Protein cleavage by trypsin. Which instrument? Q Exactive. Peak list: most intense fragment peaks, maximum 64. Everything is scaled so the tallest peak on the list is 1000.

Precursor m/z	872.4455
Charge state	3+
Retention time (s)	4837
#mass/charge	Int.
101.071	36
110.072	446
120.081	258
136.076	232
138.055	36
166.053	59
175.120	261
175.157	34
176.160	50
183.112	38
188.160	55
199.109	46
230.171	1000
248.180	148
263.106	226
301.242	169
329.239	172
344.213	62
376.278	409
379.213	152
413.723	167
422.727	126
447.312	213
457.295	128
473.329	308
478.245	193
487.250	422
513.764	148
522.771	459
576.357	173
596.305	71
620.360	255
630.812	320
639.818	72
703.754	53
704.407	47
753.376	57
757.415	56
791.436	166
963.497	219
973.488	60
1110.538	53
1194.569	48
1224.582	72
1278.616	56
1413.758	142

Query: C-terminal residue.
Lysine (K).

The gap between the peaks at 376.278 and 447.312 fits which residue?
Difference 71.034, in line with alanine (A) (residue mass 71.037).

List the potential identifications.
{"[+229.1629]-NLYHSEAFSINFGDSQEAK[+229.1629]": "confident, 99%"}

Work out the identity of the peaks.
Q immonium	101.071
H immonium	110.072
F immonium	120.081
Y immonium	136.076
intact tag	230.171
b1	344.213
y1	376.278
b4(2+)	379.213
b5-18(2+)	413.723
b5(2+)	422.727
y2	447.312
b2	457.295
b6-18(2+)	478.245
b6(2+)	487.250
b7-18(2+)	513.764
b7(2+)	522.771
y3	576.357
b8(2+)	596.305
b3	620.360
b9-18(2+)	630.812
b9(2+)	639.818
y4	704.407
b11(2+)	753.376
b4	757.415
y5	791.436
y7	963.497
b6	973.488
y9	1224.582
b9	1278.616